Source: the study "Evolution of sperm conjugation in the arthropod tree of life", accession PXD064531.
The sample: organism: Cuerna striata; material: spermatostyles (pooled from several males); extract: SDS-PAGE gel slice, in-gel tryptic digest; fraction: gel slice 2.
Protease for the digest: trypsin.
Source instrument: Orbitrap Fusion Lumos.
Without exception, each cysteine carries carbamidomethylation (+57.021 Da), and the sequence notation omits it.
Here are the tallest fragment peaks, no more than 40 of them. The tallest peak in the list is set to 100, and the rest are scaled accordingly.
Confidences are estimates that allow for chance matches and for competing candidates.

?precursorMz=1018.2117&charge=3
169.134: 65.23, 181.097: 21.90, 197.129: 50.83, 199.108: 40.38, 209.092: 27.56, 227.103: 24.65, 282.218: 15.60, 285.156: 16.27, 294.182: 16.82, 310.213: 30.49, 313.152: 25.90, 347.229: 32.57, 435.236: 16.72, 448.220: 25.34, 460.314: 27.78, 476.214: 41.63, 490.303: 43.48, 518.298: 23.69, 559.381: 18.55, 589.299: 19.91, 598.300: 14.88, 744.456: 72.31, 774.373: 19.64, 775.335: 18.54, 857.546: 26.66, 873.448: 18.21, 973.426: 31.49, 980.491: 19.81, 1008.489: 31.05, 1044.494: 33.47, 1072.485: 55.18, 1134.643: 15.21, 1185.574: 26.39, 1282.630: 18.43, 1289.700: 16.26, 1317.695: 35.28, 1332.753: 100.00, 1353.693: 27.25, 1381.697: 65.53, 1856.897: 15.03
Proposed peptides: {"EPIPVLPTVHYNM[+15.9949]GGVPTNYIGQVITVK": "90%"}
PTMs: oxidation on M13
Molecular formula: C140H222N34O40S
Theoretical neutral mass: 3051.6103 Da
Mass error: +1.0 ppm
Order taken from the database: E1-P2, I3-V16, P17-T18, N19-Y20, G22-Q23, T26-K28
Annotated peaks:
1332.75  y12
744.46  y7
476.21  int. PTNY
199.11  a2
347.23  y3
1008.49  b19-NH3++
310.21  int. IPV
460.31  y4
209.09  b2-H2O
1353.69  b25++
857.55  y8
313.15  int. PTN
448.22  int. NYIG
227.10  b2
518.30  b5-H2O
589.30  int. PTNYI
774.37  b14-NH3++
559.38  y5
435.24  int. PTVH
285.16  int. GQV
1134.64  y10
598.30  int. PTVHY